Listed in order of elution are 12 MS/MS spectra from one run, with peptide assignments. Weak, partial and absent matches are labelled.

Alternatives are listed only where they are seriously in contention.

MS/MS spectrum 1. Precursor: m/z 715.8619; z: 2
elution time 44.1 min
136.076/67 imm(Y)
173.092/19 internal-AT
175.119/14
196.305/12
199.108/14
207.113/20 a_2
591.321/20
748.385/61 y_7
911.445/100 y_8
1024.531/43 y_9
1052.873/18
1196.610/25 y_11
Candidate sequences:
  YATALYSAASK(+27.99)EK (25%)
  YATALYSAASKEK(+27.99) (10%)
Same sequence; the site is what is uncertain.
Measured neutral mass: 1429.709 Da

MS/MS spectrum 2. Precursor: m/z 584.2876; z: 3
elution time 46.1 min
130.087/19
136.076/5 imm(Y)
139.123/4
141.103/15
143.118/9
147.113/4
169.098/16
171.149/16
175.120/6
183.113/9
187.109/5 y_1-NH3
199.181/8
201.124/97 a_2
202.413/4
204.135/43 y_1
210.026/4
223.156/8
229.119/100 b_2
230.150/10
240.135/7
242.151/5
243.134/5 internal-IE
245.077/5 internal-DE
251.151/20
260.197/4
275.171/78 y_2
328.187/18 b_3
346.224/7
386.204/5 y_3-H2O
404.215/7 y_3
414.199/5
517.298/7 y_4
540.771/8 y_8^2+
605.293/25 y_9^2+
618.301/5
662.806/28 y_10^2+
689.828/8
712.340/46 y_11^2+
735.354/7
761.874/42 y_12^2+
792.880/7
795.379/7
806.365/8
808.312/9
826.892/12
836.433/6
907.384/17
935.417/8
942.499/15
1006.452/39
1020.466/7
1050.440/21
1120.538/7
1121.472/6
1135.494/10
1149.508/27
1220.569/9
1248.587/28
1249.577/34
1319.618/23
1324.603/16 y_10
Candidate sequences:
  VEVVDEERYDIEAK(+57.02) (70%)
Measured neutral mass: 1749.841 Da

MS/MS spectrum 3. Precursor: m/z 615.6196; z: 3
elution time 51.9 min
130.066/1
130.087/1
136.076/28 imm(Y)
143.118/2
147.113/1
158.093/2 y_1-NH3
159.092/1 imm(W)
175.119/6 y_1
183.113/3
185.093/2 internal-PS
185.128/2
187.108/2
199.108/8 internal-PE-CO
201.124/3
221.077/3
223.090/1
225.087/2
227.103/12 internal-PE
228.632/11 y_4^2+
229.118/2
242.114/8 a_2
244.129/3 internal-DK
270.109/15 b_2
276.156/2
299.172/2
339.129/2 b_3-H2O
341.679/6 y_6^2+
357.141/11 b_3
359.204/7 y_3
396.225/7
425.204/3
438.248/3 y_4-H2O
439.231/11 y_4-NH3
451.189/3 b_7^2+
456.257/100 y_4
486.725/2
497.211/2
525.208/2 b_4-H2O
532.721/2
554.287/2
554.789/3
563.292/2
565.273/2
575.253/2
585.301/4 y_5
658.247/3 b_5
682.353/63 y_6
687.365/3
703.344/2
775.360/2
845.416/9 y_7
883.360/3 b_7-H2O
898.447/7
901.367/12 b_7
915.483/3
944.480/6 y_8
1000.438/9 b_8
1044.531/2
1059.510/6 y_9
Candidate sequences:
  (+57.02)-PDSWDKDVYPEPPSR (75%)
Measured neutral mass: 1843.837 Da

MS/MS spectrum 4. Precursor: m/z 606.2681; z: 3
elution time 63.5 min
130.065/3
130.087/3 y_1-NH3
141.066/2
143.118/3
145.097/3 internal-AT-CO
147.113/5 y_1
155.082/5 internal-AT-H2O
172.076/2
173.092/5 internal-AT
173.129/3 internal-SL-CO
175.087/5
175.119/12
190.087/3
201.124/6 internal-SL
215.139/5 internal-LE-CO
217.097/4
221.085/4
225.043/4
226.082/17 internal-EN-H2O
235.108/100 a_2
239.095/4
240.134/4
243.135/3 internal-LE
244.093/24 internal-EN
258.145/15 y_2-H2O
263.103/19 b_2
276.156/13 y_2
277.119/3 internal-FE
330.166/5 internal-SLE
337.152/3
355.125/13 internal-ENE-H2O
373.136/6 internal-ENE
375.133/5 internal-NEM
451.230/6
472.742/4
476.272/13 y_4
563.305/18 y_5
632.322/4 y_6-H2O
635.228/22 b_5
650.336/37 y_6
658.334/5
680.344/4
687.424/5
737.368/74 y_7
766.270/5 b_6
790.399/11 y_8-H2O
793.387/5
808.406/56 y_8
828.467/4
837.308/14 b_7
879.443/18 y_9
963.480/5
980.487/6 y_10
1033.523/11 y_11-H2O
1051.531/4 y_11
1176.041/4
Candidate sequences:
  DFENEMATAASSSSLEK (99%)
Monoisotopic mass: 1815.7833 Da
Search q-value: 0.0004
Measured neutral mass: 1815.782 Da
Residues whose order the peaks leave open: D1-F2, E3-E5, S14-L15

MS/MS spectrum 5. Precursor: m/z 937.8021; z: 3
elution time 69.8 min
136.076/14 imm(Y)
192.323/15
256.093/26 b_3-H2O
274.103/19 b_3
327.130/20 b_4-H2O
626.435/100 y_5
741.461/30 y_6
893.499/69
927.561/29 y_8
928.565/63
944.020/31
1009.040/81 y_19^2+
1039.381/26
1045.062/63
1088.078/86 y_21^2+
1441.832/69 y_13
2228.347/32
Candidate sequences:
  ADSAEYSAMTTGGQSSAK(+27.99)LSVDLRPLK (35%)
Measured neutral mass: 2810.384 Da

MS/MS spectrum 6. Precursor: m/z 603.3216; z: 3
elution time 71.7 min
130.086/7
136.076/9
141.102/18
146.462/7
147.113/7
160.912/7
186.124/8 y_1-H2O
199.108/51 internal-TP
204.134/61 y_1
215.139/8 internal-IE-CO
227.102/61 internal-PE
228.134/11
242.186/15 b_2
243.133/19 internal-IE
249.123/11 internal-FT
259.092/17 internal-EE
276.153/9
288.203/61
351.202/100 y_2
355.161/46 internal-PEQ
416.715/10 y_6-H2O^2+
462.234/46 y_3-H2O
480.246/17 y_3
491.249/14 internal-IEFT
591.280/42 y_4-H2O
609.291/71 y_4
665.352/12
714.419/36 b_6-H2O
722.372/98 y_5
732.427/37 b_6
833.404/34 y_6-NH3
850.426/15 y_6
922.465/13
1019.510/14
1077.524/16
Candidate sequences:
  IKIEFTPEQIEEFK(+57.02) (70%)
Measured neutral mass: 1806.943 Da

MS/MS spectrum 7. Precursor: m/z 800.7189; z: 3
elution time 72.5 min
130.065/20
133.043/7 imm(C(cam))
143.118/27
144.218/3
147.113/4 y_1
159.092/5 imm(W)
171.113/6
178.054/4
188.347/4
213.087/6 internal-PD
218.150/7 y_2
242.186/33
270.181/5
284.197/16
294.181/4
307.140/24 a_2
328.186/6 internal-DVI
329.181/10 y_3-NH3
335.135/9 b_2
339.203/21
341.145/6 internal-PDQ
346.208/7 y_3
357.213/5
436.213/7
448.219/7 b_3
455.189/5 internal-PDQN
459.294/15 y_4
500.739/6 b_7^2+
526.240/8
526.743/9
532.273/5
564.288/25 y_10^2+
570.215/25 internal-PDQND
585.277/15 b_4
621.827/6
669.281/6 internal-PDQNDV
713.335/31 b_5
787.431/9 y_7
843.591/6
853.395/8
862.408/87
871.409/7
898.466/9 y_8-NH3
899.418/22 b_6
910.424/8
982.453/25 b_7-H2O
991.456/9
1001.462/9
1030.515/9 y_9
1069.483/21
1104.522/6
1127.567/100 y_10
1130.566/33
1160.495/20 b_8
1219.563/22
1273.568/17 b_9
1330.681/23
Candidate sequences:
  (+57.02)-NYLHQWTC(+57.02)LPDQNDVIQAK (70%)
Measured neutral mass: 2399.135 Da

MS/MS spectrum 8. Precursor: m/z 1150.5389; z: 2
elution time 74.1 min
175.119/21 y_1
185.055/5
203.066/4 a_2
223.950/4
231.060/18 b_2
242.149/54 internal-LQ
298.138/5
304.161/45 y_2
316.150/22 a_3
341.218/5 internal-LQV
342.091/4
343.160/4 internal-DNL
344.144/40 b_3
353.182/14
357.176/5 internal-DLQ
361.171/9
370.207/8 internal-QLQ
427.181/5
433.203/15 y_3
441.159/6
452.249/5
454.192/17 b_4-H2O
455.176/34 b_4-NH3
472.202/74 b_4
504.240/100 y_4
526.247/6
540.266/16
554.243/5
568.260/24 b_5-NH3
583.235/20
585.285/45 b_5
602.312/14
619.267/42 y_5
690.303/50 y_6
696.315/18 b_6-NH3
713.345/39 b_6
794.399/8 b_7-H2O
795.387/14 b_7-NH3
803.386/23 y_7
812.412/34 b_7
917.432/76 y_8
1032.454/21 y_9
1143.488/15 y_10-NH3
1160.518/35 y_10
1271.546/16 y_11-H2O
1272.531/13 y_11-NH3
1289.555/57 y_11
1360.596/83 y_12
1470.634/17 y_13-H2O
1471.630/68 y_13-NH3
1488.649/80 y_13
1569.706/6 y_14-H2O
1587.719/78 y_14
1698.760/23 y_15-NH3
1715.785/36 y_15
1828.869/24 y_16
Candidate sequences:
  N(+0.98)DLQLQVQAEQDNLADAEER (95%)
Monoisotopic mass: 2299.0564 Da
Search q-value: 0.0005
From protein: Myosin-7 (Myh7, Q91Z83)
Protein positions: 885-904
Measured neutral mass: 2299.063 Da
Residues whose order the peaks leave open: N1-D2

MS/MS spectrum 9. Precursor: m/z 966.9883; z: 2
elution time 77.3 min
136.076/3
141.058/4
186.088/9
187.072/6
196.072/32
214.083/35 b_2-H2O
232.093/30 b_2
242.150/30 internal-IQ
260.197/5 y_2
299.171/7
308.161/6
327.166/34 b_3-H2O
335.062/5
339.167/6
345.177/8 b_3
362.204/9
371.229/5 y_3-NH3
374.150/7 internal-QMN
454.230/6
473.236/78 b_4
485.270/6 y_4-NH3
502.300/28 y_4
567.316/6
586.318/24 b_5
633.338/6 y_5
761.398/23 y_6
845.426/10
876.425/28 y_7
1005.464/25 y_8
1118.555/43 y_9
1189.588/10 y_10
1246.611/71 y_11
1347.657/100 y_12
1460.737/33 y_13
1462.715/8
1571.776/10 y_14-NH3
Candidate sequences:
  (+57.02)-SSIQITGALEDQMNQLK (75%)
Measured neutral mass: 1931.962 Da

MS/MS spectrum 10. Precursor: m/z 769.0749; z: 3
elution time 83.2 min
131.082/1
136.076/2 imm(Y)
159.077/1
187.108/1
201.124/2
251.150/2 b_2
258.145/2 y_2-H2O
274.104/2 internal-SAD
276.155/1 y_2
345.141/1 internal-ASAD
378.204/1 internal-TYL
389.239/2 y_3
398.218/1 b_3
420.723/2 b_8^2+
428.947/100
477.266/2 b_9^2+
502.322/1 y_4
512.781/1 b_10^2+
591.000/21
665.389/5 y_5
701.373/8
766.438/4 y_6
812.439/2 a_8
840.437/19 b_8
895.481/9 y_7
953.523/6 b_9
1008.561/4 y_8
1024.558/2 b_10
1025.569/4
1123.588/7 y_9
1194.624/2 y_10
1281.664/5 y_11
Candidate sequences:
  IHFGATGK(+27.99)LASADIETYLLEK (90%)
Monoisotopic mass: 2304.2002 Da
Measured neutral mass: 2304.203 Da
Residues whose order the peaks leave open: I1-H2, G4-K8, E20-K21

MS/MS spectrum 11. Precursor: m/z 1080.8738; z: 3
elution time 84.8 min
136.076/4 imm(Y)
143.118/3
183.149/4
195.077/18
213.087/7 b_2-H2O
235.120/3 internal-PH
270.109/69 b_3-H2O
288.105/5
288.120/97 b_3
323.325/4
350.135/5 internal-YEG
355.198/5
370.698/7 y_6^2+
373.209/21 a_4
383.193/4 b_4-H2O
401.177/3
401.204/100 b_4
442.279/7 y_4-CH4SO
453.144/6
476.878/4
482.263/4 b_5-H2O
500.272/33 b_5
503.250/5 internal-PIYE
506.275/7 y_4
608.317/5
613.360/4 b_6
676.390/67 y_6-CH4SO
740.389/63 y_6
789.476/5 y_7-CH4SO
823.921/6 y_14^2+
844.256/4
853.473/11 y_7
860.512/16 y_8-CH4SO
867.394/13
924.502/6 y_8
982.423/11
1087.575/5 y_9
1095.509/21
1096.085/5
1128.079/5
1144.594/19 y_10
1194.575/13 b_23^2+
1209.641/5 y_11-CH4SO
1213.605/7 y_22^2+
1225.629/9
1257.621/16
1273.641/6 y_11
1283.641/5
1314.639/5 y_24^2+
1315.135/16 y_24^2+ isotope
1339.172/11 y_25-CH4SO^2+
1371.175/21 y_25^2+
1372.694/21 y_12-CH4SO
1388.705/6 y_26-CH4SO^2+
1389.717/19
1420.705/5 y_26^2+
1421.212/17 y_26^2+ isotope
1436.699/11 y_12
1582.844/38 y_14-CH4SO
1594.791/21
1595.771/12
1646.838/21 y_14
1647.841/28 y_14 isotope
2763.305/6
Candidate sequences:
  (+27.99)-TTGIVLDSGDGVTHNVPIYEGYALPHAIM(+15.99)R (35%)
Measured neutral mass: 3239.600 Da

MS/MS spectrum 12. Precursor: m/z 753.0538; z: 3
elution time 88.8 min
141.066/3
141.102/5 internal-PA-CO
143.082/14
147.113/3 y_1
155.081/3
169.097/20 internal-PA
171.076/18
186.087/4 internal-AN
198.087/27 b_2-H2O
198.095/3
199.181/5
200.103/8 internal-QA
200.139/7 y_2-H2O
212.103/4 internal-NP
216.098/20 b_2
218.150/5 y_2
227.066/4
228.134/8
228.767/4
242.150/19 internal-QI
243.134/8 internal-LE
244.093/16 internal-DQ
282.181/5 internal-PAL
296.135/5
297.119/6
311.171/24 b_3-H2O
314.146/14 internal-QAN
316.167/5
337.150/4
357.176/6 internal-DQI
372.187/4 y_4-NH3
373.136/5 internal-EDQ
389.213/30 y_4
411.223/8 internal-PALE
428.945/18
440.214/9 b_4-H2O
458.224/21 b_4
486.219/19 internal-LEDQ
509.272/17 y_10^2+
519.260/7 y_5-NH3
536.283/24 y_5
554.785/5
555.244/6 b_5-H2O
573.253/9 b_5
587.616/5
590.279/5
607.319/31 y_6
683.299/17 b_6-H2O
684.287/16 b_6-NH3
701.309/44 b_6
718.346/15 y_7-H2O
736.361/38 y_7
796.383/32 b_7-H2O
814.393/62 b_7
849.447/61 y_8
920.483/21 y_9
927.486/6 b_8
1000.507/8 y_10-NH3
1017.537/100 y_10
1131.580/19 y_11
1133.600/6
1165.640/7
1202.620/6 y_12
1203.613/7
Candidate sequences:
  (+57.02)-GTLEDQIIQANPALEAFGNAK (75%)
Measured neutral mass: 2256.140 Da

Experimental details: The sample was sourced from Mus musculus. Laser microdissection of type I and II soleus fiber sarcoplasm; formic acid lysis, reduction/alkylation, tryptic digestion; ~200 ng peptides on UltiMate 3000 nano LC coupled to Q Exactive, label-free DDA; Mascot search, spectral counting. Experimental condition: material: soleus muscle fiber sarcoplasm, laser-microdissected; extract: tryptic digest. Digestion enzyme: trypsin. The measurements were made on Q Exactive.